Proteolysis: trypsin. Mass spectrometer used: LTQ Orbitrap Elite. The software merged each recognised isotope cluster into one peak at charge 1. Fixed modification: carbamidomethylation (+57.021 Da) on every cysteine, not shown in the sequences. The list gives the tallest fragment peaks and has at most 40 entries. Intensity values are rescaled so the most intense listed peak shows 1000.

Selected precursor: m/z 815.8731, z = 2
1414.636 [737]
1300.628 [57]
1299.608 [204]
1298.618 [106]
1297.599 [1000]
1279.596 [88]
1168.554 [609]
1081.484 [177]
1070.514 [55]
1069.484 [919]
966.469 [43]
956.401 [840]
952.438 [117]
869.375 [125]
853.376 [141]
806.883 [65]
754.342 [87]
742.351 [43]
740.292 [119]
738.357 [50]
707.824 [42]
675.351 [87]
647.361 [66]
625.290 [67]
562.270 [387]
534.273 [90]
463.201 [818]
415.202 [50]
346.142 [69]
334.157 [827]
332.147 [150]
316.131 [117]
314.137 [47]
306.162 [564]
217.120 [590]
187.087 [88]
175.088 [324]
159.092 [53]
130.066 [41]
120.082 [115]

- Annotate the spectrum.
  217.12	y2
332.15	y3
754.34	y7
869.38	y8
956.40	y9
1069.48	y10
1168.55	y11
1297.60	y12
334.16	b2
463.20	b3
562.27	b4
675.35	b5
1299.61	b11
1414.64	b12
707.82	b12++
314.14	y3-H2O
1279.60	y12-H2O
306.16	a2
534.27	a4
647.36	a5
316.13	internal WE
415.20	internal WEV
120.08	imm. F
159.09	imm. W

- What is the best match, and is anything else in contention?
  FWEVISDEHGVDPT
Match confidence: high

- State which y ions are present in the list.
  y2, y3, y7, y8, y9, y10, y11 and y12.